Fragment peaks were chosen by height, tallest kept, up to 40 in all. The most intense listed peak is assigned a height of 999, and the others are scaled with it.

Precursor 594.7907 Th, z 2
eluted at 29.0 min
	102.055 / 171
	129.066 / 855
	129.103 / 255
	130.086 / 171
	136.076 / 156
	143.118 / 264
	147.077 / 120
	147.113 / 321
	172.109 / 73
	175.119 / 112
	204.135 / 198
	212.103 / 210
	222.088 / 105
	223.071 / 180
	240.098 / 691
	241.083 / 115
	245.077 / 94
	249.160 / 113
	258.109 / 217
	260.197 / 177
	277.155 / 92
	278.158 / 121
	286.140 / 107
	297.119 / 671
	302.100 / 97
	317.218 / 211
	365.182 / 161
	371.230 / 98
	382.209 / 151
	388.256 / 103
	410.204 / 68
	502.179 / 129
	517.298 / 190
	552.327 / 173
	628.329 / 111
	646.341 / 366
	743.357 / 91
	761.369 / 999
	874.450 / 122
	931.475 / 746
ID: EQGLDEEQLK
Estimated probability: 99%
Mods: none | Precursor error: -0.1 ppm | Explained intensity: 64% | Backbone bonds with an ion: 8 of 9 | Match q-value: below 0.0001 | Stretches of unproven order: E1-Q2
Marked peaks:
	102.055 / 171 a1
	129.066 / 855 ?
	129.103 / 255 y1-H2O
	130.086 / 171 y1-NH3
	136.076 / 156 ?
	143.118 / 264 ?
	147.077 / 120 ?
	147.113 / 321 y1
	172.109 / 73 ?
	175.119 / 112 ?
	204.135 / 198 ?
	212.103 / 210 ?
	222.088 / 105 ?
	223.071 / 180 ?
	240.098 / 691 b2-H2O
	241.083 / 115 b2-NH3
	245.077 / 94 internal-DE
	249.160 / 113 ?
	258.109 / 217 b2
	260.197 / 177 y2
	277.155 / 92 ?
	278.158 / 121 ?
	286.140 / 107 internal-GLD
	297.119 / 671 b3-H2O
	302.100 / 97 ?
	317.218 / 211 ?
	365.182 / 161 ?
	371.230 / 98 y3-NH3
	382.209 / 151 ?
	388.256 / 103 y3
	410.204 / 68 b4-H2O
	502.179 / 129 internal-DEEQ
	517.298 / 190 y4
	552.327 / 173 ?
	628.329 / 111 y5-H2O
	646.341 / 366 y5
	743.357 / 91 y6-H2O
	761.369 / 999 y6
	874.450 / 122 y7
	931.475 / 746 y8

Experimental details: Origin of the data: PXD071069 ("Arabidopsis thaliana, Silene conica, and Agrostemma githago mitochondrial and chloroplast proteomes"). Percoll-gradient chloroplasts from rosette leaves; lysis with PreOmics iST buffer, S-trap trypsin digestion; nanoLC (EASY-nLC 1200, Aurora 25 cm C18, 160 min gradient) on Q Exactive HF, positive ESI, data-dependent top-12 MS/MS; label-free quantification. Sample conditions: organism: Arabidopsis thaliana; strain: Col-0; material: purified chloroplasts from rosette leaves; time: about 9 weeks after sowing; medium: potting mix, short day (10 h light); extract: PreOmics iST lysis, S-trap tryptic digest. Protease: trypsin. Fragment spectra were generated by HCD and measured on Q Exactive HF.